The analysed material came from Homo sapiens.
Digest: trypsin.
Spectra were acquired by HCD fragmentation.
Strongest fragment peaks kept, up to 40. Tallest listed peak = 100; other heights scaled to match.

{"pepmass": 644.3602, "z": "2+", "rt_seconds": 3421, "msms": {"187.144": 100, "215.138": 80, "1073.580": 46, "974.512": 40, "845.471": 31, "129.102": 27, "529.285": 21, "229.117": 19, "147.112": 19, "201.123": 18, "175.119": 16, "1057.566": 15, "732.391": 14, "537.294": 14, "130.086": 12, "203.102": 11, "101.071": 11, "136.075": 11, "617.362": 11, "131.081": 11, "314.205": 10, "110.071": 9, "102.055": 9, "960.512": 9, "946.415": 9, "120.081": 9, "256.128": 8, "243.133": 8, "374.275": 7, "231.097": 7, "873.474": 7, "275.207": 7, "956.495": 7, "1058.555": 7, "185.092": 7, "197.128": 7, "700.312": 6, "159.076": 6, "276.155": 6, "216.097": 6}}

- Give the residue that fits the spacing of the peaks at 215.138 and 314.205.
  A difference of 99.067 is observed; it matches valine (V), residue mass 99.068.

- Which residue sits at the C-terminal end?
  The residue is lysine (K).

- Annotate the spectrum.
  147.112 (y1); 275.207 (y2); 374.275 (y3); 617.362 (y5); 732.391 (y6); 845.471 (y7); 974.512 (y8); 1073.580 (y9); 537.294 (y9^2); 215.138 (b2); 314.205 (b3); 129.102 (y1-H2O); 130.086 (y1-NH3); 956.495 (y8-H2O); 197.128 (b2-H2O); 187.144 (a2); 201.123 (int(VE-CO)); 229.117 (int(VE)); 243.133 (int(EL)); 101.071 (Q immonium); 102.055 (E immonium)

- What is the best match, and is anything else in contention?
  TLVELDQDVKK
Estimated probability: 0.99
Not ruled out: none

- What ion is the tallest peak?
  Ion a2 is the peak at m/z 187.144: the first 2 residues (TL), charge 1+, minus CO.

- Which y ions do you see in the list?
  y1, y2, y3, y5, y6, y7, y8 and y9.

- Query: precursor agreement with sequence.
  Theoretical m/z 644.3614; mass error -1.8 ppm.